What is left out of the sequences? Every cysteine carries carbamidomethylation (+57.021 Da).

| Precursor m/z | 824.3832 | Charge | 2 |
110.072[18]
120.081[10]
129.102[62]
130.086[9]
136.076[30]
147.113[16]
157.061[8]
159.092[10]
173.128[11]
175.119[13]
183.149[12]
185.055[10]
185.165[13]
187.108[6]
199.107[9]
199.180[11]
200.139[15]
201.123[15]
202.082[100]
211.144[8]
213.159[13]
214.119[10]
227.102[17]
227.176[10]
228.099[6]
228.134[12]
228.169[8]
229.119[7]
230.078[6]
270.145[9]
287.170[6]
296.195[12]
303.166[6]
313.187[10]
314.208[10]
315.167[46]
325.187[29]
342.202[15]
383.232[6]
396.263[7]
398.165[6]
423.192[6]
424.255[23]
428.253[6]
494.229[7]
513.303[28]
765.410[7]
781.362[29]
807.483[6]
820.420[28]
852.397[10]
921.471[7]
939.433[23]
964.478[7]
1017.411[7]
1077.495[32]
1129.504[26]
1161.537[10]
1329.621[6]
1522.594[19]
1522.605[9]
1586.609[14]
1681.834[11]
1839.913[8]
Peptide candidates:
#1 NIDEVPW[Dioxidation]DISQSGR | outside chance, 20%
#2 PEEKSQEEEASKEK | outside chance, 15%
#3 another sequence or form | favoured, 65%
Measured neutral mass: 1646.752 Da
What each peak is (first sequence): 315.167 -> a3, 1077.495 -> y9, 200.139 -> a2, 175.119 -> y1, 228.134 -> b2, 159.092 -> immonium W, 1329.621 -> b11

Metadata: Organisms in this study: Spodoptera frugiperda and Trichoplusia ni. Recorded for this sample: strain: Sf21; material: cells; extract: tryptic peptides, high pH reversed-phase prefractionated; method: MaxQuant Andromeda peak list, HCD FTMS. Protease used: trypsin. Peaks come from MaxQuant's processed lists, in which most multiply charged fragments are given as 1+.